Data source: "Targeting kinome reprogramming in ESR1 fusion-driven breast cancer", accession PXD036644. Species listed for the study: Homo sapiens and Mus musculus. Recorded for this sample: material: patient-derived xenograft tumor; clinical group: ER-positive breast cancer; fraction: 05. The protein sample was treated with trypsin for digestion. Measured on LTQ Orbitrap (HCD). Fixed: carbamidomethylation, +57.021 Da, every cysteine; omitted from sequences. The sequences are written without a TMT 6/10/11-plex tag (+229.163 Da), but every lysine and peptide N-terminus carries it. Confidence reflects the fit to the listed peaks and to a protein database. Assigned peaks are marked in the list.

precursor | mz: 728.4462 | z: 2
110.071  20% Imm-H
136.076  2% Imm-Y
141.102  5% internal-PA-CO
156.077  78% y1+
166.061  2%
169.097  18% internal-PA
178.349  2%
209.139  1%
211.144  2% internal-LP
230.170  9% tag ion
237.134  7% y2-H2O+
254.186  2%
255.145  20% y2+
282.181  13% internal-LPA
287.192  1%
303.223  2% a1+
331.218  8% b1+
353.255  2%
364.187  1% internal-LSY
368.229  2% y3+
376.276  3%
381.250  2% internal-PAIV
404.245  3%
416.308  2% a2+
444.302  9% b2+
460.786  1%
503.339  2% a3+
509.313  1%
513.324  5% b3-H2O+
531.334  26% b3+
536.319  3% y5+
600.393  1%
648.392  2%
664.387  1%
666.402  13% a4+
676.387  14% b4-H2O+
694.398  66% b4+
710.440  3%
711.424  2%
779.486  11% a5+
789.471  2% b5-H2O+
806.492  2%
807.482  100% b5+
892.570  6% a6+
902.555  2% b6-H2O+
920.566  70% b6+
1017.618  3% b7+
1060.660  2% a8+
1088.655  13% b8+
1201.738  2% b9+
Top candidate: TLSYLLPAIVH, probability 0.90
Modified residues: only the fixed ones
Formula: C67[13C]4H115N14[15N]O17
Calculated monoisotopic mass: 1454.8700 Da
Precursor error: +5.4 ppm
Intensity explained: 95%
Cleavages seen: 10 of 10
Observed mass: 1454.878 Da
Specificity: one end was not made by the enzyme
Stretches of unproven order: none